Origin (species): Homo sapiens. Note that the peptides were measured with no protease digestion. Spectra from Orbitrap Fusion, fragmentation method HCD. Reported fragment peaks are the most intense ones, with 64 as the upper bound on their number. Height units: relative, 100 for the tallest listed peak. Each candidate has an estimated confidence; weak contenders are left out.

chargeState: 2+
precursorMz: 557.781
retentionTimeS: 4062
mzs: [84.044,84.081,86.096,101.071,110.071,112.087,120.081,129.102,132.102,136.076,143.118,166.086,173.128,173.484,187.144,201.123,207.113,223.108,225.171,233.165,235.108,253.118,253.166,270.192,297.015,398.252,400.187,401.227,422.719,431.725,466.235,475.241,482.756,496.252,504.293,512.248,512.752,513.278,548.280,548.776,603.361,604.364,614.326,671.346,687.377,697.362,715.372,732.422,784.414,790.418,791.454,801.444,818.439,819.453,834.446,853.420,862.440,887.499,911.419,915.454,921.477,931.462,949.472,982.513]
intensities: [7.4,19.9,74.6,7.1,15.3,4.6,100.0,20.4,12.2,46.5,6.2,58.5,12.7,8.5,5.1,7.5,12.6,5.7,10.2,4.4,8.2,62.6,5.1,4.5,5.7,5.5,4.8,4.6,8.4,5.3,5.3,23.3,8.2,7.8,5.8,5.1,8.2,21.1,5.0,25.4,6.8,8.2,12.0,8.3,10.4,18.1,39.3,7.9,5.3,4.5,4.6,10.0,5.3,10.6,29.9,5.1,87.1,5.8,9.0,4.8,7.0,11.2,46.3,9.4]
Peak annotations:
m/z 166.086: y1 +F
m/z 253.118: y2 +S
m/z 400.187: y3 +F
m/z 270.192: b2 +RL
m/z 398.252: b3 +Q
m/z 513.278: b4 +D
m/z 614.326: b5 +T
m/z 715.372: b6 +T
m/z 862.440: b7 +F
m/z 431.725: b7 2+
m/z 949.472: b8 +S
m/z 475.241: b8 2+
m/z 235.108: y2-H2O
m/z 253.166: b2-NH3
m/z 496.252: b4-NH3
m/z 697.362: b6-H2O
m/z 422.719: b7-H2O 2+
m/z 931.462: b8-H2O
m/z 466.235: b8-H2O 2+
m/z 687.377: a6
m/z 834.446: a7
m/z 921.477: a8
m/z 548.776: precursor-H2O 2+
m/z 84.044: Q-NH3 immonium
m/z 86.096: L/I immonium
m/z 101.071: Q immonium
m/z 112.087: R-NH3 immonium
m/z 120.081: F immonium
Peptide call: RLQDTTFSF
Match probability: 0.99
Could also be: none close
Calculated mass: 1113.5455 Da
Intensity explained: 68%
Bonds covered: 7 of 8
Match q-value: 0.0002
Organism: Homo sapiens